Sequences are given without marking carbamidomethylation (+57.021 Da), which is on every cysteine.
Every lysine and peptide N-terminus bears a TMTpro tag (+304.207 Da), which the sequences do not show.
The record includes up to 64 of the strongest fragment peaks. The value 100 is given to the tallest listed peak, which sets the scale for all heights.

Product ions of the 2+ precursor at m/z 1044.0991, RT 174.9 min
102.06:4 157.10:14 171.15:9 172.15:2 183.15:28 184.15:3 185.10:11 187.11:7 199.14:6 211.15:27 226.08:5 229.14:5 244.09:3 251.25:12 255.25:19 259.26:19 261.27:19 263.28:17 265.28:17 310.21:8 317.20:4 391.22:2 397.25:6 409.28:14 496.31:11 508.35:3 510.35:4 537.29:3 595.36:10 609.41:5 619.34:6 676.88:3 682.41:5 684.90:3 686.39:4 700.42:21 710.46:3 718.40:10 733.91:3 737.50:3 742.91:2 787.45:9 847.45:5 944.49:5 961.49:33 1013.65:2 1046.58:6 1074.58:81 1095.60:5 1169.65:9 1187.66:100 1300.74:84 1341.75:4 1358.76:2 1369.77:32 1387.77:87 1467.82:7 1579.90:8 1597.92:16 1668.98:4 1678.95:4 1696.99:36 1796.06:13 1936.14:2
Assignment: DQAVENILLSPLVVVSS
Chance of being right: 99%
Modifications: only the fixed ones
Formula: C87[13C]7H160N20[15N]2O30
Theoretical neutral mass: 2086.1846 Da
Precursor error: -0.5 ppm
Bond coverage: 11 of 16
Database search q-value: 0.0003
Measured neutral mass: 2086.184 Da
Cleavage: one end was not made by the enzyme
Stretches of unproven order: D1-A3, P11-L12, V15-S17
Annotated peaks:
102.06 4 n/a
157.10 14 n/a
171.15 9 int(VV-CO)
172.15 2 n/a
183.15 28 int(PL-CO)
184.15 3 int(PL-CO) iso1
185.10 11 n/a
187.11 7 int(VS)
199.14 6 int(VV)
211.15 27 int(PL)
226.08 5 int(EN-H2O)
229.14 5 n/a
244.09 3 int(EN)
251.25 12 n/a
255.25 19 n/a
259.26 19 n/a
261.27 19 n/a
263.28 17 n/a
265.28 17 n/a
310.21 8 int(PLV)
317.20 4 n/a
391.22 2 y4
397.25 6 int(SPLV)
409.28 14 int(PLVV)
496.31 11 n/a
508.35 3 int(PLVVV)
510.35 4 n/a
537.29 3 n/a
595.36 10 n/a
609.41 5 n/a
619.34 6 b3
676.88 3 n/a
682.41 5 y7-H2O
684.90 3 n/a
686.39 4 n/a
700.42 21 y7
710.46 3 n/a
718.40 10 b4
733.91 3 n/a
737.50 3 n/a
742.91 2 n/a
787.45 9 y8
847.45 5 b5
944.49 5 n/a
961.49 33 b6
1013.65 2 n/a
1046.58 6 a7
1074.58 81 b7
1095.60 5 n/a
1169.65 9 b8-H2O
1187.66 100 b8
1300.74 84 b9
1341.75 4 n/a
1358.76 2 n/a
1369.77 32 b10-H2O
1387.77 87 b10
1467.82 7 b11-NH3
1579.90 8 b12-H2O
1597.92 16 b12
1668.98 4 a13
1678.95 4 b13-H2O
1696.99 36 b13
1796.06 13 b14
1936.14 2 n/a

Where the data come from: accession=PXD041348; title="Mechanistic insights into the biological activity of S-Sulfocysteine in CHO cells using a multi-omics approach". The biological material was derived from Cricetulus griseus. Conditions of this sample: run type: fraction series; strain: CHO-K1 GS; material: cells; extract: tryptic peptides, high pH reversed-phase fraction; fraction: fraction 3. Proteins were proteolysed with trypsin. Data acquired on timsTOF Pro.